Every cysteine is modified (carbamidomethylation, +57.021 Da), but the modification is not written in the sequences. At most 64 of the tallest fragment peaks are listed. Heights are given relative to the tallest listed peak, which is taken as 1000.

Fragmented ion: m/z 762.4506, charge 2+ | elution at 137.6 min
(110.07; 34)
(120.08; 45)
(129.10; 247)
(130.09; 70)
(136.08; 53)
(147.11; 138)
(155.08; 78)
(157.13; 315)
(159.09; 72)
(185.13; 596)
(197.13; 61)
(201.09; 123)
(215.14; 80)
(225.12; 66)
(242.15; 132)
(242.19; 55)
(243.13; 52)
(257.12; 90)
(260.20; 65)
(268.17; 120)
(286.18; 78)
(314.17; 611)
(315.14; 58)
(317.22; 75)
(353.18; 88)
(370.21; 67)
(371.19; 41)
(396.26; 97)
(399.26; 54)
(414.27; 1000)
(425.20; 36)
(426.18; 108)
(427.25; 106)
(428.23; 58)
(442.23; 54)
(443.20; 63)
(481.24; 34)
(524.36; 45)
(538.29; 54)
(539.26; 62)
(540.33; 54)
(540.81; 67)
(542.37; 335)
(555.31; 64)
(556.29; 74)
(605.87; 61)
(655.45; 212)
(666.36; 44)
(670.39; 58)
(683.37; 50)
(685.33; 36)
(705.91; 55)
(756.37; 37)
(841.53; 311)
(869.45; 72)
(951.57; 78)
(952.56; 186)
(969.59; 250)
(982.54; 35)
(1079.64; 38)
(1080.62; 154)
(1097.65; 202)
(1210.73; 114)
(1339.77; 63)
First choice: LAELQQWLKPGLK
Confidence: secure
Also possible: none in contention
Formula: C72H118N18O18; Monoisotopic mass: 1522.8871 Da; Bond coverage: 12 of 12; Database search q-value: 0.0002; Protein match: Monocyte differentiation antigen CD14 (CD14, P08571); Position in protein: 161-173; Taxon: Homo sapiens; Termini: one end was not made by the enzyme
Annotation:
129.10: y1-H2O
130.09: y1-NH3
147.11: y1
155.08: internal PG
157.13: a2
159.09: immonium W
185.13: b2
201.09: internal AE
215.14: internal EL-CO
225.12: internal EL-H2O
242.15: internal LQ
242.19: y2-H2O
243.13: internal EL
257.12: internal QQ
260.20: y2
268.17: internal PGL
286.18: a3
314.17: b3
317.22: y3
353.18: internal ELQ-H2O
370.21: internal LQQ
371.19: internal ELQ
396.26: y4-H2O
399.26: a4
414.27: y4
427.25: b4
442.23: internal AELQ
443.20: internal QQW
538.29: b5-NH3
540.81: y9-NH3²⁺
542.37: y5
555.31: b5
556.29: internal LQQW
605.87: y10²⁺
655.45: y6
670.39: y11²⁺
683.37: b6
705.91: y12²⁺
841.53: y7
869.45: b7
952.56: y8-NH3
969.59: y8
982.54: b8
1080.62: y9-NH3
1097.65: y9
1210.73: y10
1339.77: y11

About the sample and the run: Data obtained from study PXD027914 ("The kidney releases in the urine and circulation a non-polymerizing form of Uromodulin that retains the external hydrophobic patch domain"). The sample was prepared from Homo sapiens. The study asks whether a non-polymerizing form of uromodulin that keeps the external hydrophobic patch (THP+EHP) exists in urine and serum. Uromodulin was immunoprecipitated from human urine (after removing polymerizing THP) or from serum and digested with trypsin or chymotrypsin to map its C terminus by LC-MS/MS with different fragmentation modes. Experimental condition: material: urine; method: Orbitrap Exploris 480, FAIMS 3 compensation voltages, 180 min gradient. The protease used was trypsin. Dissociation method: HCD.